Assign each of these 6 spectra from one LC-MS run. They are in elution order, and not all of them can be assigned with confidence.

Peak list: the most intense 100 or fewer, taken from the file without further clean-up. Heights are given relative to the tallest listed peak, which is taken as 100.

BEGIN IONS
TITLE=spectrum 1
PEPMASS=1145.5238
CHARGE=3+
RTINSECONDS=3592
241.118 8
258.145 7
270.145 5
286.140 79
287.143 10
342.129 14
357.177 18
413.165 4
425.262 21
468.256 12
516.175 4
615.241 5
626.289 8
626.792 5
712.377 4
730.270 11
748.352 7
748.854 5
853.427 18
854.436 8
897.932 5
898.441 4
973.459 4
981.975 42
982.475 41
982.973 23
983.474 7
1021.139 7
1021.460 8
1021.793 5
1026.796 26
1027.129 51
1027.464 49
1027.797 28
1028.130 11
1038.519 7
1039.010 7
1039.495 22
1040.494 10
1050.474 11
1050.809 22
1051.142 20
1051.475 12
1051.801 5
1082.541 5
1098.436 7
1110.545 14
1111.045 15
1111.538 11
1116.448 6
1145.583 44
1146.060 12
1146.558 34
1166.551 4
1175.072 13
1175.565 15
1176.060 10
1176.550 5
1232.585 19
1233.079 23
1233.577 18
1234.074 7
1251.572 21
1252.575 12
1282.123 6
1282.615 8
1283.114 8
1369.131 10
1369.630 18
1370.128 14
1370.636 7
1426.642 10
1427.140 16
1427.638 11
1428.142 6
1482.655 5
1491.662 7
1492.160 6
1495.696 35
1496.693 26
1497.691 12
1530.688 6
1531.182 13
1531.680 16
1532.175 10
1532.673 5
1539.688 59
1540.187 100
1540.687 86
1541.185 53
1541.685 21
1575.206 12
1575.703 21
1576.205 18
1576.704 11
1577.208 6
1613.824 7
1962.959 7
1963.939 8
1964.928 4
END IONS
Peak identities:
258.145	a3
286.140	b3
287.143	b3 M+1
342.129	int(PED)
357.177	b4
413.165	int(APED)
425.262	y3
468.256	int(PAGNK)
516.175	int(PEDC(+71.04))
615.241	int(PEDC(+71.04)V)
626.289	y11++
626.792	y11++ M+1
730.270	int(PEDC(+71.04)VD)
748.352	y13++
748.854	y13++ M+1
853.427	y7
854.436	y7 M+1
897.932	y16++
898.441	y16++ M+1
973.459	y18-NH3++
981.975	y18++
982.475	y18++ M+1
982.973	y18++ M+2
983.474	y18++ M+3
1038.519	y19++
1039.495	y9
1040.494	y9 M+1
1050.474	y29+++
1050.809	y29+++ M+1
1051.142	y29+++ M+2
1051.475	y29+++ M+3
1110.545	y21++
1111.045	y21++ M+1
1111.538	y21++ M+2
1166.551	y22-NH3++
1175.072	y22++
1175.565	y22++ M+1
1176.060	y22++ M+2
1232.585	y23++
1233.079	y23++ M+1
1233.577	y23++ M+2
1234.074	y23++ M+3
1251.572	y11
1252.575	y11 M+1
1282.123	y24++
1282.615	y24++ M+1
1283.114	y24++ M+2
1369.131	y25++
1369.630	y25++ M+1
1370.128	y25++ M+2
1370.636	y25++ M+3
1426.642	y26++
1427.140	y26++ M+1
1427.638	y26++ M+2
1428.142	y26++ M+3
1482.655	y27-NH3++
1495.696	y13
1496.693	y13 M+1
1497.691	y13 M+2
1530.688	y28-H2O++
1531.182	y28-NH3++
1531.680	y28-NH3++ M+1
1532.175	y28-NH3++ M+2
1532.673	y28-NH3++ M+3
1539.688	y28++
1540.187	y28++ M+1
1540.687	y28++ M+2
1541.185	y28++ M+3
1575.206	y29++
1575.703	y29++ M+1
1576.205	y29++ M+2
1576.704	y29++ M+3
1962.959	y18
Peptide call: DAVAPEDC(+71.04)VDEGSLPAGNKPFPDADNAQDHLR, probability 90%

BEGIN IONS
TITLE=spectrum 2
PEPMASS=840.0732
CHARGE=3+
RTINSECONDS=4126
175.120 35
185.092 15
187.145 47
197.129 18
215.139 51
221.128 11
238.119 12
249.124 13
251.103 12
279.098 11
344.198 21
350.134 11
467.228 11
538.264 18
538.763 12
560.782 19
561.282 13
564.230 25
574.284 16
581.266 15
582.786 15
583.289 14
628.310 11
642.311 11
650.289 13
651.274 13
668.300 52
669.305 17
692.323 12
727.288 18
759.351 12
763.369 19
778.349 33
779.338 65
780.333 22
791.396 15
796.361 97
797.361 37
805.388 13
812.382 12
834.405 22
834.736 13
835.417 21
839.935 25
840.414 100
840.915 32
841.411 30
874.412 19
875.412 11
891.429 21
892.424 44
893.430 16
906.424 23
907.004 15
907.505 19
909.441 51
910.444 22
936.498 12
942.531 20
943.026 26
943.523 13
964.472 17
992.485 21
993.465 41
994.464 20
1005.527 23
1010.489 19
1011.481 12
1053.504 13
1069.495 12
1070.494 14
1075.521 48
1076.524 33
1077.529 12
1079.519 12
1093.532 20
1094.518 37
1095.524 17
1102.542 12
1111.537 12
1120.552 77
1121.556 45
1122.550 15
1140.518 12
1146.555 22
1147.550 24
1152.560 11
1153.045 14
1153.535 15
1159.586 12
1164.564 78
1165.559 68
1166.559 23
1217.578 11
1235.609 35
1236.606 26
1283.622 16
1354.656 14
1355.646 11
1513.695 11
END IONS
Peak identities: no assignments
Peptide call: none found

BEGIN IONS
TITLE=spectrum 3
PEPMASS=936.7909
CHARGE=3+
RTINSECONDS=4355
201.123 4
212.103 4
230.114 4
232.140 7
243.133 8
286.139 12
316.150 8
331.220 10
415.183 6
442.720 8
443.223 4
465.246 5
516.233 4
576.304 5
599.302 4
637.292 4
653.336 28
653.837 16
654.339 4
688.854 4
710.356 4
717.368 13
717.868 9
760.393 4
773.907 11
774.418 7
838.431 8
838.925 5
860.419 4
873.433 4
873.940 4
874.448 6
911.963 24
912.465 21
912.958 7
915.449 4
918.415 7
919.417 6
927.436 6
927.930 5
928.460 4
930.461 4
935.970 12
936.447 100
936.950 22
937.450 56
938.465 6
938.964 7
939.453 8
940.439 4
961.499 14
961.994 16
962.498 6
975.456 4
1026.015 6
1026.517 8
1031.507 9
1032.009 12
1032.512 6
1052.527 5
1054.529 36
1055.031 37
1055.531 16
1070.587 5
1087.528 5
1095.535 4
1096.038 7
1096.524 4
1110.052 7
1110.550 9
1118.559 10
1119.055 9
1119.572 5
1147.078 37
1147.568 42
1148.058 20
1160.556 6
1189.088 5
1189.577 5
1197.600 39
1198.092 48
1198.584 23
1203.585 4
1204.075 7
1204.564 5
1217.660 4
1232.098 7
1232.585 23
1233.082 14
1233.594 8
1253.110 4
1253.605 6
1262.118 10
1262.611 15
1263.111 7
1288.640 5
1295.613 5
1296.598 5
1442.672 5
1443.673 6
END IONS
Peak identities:
243.133	int(LE)
286.139	b3
331.220	y2
415.183	b4
442.720	y7++
443.223	y7++ M+1
516.233	b5
576.304	y10++
599.302	y4
653.336	y12++
653.837	y12++ M+1
654.339	y12++ M+2
688.854	y13++
717.368	y14++
717.868	y14++ M+1
773.907	y15++
838.431	y16++
838.925	y16++ M+1
911.963	y17++
912.465	y17++ M+1
961.499	y18++
961.994	y18++ M+1
962.498	y18++ M+2
1026.015	y19++
1026.517	y19++ M+1
1054.529	y9
1055.531	y9 M+1
1110.052	y21-NH3++
1110.550	y21-NH3++ M+1
1118.559	y21++
1119.055	y21++ M+1
1147.078	y22++
1189.088	y23-NH3++
1197.600	y23++
1198.092	y23++ M+1
1198.584	y23++ M+2
1253.110	y24-H2O++
1253.605	y24-H2O++ M+1
1262.118	y24++
1262.611	y24++ M+1
1263.111	y24++ M+2
1288.640	y12-NH3
Peptide call: GDLETGQGEVFELGAPGPAVGLDH(+15.99)DRR, probability 30% / GDLETGQGEVFELGAP(+15.99)GPAVGLDHDRR, probability 30% / GDLETGQGEVFELGAPGP(+15.99)AVGLDHDRR, probability 10%

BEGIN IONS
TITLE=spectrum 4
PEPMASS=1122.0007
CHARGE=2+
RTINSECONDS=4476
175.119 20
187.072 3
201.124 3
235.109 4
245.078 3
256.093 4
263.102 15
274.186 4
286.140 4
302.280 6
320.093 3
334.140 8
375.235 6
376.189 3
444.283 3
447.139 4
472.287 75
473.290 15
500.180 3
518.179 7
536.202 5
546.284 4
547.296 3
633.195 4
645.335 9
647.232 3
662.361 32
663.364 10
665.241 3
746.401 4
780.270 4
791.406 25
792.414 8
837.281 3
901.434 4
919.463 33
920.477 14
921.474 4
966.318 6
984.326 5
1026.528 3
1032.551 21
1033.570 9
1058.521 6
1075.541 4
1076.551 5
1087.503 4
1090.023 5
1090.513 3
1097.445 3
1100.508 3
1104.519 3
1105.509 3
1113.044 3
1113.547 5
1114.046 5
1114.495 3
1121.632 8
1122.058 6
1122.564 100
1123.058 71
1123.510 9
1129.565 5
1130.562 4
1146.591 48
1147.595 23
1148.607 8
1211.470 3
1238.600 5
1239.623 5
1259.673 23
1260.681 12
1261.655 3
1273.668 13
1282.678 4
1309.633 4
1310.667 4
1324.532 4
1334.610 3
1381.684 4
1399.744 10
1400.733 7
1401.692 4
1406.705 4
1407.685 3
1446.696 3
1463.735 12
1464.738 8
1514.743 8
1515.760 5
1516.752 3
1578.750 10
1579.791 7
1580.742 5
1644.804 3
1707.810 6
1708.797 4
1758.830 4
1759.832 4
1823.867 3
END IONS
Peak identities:
175.119	y1
187.072	int(DA)
201.124	int(TV)
235.109	a2
245.078	int(DE)
263.102	b2
274.186	y2
320.093	int(DGM(+15.99))
334.140	b3
375.235	y3
472.287	y4
473.290	y4 M+1
536.202	b5
645.335	y5-NH3
647.232	b6-H2O
662.361	y5
663.364	y5 M+1
665.241	b6
780.270	b7
791.406	y6
792.414	y6 M+1
837.281	b8
919.463	y7
966.318	b9-H2O
984.326	b9
1032.551	y8
1129.565	y9-NH3
1130.562	y9-NH3 M+1
1146.591	y9
1147.595	y9 M+1
1148.607	y9 M+2
1259.673	y10
1260.681	y10 M+1
1324.532	b12
1406.705	y11
1446.696	y12-NH3
1463.735	y12
1464.738	y12 M+1
1578.750	y13
1707.810	y14
1758.830	y15-CH4SO
1759.832	y15-CH4SO M+1
Peptide call: FDASDEDGM(+15.99)INLQEW(+3.99)PTVR, probability 90%

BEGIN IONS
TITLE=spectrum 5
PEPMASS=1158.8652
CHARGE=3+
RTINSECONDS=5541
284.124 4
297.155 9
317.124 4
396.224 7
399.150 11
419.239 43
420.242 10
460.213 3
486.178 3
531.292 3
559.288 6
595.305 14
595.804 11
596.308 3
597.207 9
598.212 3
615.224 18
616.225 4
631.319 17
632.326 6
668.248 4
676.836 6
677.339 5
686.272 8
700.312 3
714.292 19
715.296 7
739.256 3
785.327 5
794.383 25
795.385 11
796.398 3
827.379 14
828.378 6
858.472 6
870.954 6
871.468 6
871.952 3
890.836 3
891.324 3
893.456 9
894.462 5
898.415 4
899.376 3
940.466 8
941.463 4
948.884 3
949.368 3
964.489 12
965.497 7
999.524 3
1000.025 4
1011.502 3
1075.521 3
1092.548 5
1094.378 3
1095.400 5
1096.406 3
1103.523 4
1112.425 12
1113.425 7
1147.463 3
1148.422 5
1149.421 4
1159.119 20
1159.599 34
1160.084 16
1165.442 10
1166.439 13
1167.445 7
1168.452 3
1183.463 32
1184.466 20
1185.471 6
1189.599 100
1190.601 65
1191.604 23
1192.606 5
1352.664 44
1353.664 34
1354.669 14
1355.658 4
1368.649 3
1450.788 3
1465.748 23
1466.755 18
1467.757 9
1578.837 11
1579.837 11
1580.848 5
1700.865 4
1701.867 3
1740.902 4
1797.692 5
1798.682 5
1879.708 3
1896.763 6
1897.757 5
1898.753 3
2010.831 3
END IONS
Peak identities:
284.124	int(PGE)
297.155	int(QAP)
317.124	b2
396.224	int(PQAV)
399.150	int(PGED)
419.239	y3
420.242	y3 M+1
559.288	int(PQAVY)
595.305	y10++
595.804	y10++ M+1
596.308	y10++ M+2
615.224	int(PGEDSE)
616.225	int(PGEDSE) M+1
631.319	y5
632.326	y5 M+1
676.836	y11++
677.339	y11++ M+1
794.383	y6
795.385	y6 M+1
893.456	y7
894.462	y7 M+1
964.489	y8
965.497	y8 M+1
1075.521	y9-NH3
1092.548	y9
1095.400	b10-NH3
1096.406	b10-NH3 M+1
1112.425	b10
1113.425	b10 M+1
1165.442	b11-H2O
1166.439	b11-NH3
1167.445	b11-NH3 M+1
1168.452	b11-NH3 M+2
1183.463	b11
1184.466	b11 M+1
1185.471	b11 M+2
1189.599	y10
1190.601	y10 M+1
1191.604	y10 M+2
1192.606	y10 M+3
1352.664	y11
1353.664	y11 M+1
1354.669	y11 M+2
1368.649	y25++
1465.748	y12
1466.755	y12 M+1
1467.757	y12 M+2
1578.837	y13
1579.837	y13 M+1
1580.848	y13 M+2
1797.692	b17
1798.682	b17 M+1
1879.708	b18-NH3
1896.763	b18
1897.757	b18 M+1
1898.753	b18 M+2
Peptide call: W(+15.99)NYDGSSTGQAPGEDSEVIIYPQAVYPDPFR, probability 75%

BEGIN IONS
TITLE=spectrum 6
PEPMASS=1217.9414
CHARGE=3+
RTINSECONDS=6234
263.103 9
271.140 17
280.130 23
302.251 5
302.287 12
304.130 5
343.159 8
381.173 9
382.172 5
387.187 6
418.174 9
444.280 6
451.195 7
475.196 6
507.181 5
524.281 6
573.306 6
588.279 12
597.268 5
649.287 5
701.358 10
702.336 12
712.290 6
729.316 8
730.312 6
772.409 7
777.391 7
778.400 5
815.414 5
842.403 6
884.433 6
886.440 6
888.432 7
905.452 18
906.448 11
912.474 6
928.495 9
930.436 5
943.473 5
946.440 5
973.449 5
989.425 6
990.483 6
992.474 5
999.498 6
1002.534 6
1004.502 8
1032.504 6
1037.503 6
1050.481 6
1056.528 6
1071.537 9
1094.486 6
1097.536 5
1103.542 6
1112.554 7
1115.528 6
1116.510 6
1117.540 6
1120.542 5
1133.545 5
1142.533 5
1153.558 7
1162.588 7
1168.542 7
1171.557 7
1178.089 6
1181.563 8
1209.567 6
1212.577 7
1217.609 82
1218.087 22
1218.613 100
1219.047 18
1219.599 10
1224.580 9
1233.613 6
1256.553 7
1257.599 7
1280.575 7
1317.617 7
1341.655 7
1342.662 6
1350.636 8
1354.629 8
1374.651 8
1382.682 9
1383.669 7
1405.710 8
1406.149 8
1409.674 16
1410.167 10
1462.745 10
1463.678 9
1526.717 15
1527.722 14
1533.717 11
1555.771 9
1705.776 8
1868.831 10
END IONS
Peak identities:
263.103	y2-NH3
271.140	b3
280.130	y2
343.159	int(IND)
381.173	y3
418.174	b4
475.196	b5
524.281	b6-CH4SO
588.279	b6
701.358	b7
712.290	y7-NH3
729.316	y7
730.312	y7 M+1
772.409	b8
842.403	y8
1032.504	b10
1178.089	b21++
1405.710	b25++
1526.717	b14
1527.722	b14 M+1
Peptide call: AAQM(+15.99)GILALM(+15.99)VHEELNNKPYVINDLLGAGYTFN, probability 35%

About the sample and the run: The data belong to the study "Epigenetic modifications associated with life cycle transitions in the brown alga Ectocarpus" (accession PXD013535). Sample species: Ectocarpus siliculosus. Experimental condition: strain: Ec32; material: histones from isolated nuclei; extract: acid-extracted histones, SDS-PAGE gel band, protease digest. Cleaved with trypsin. Spectra were acquired by HCD fragmentation; the instrument was Q Exactive HF-X.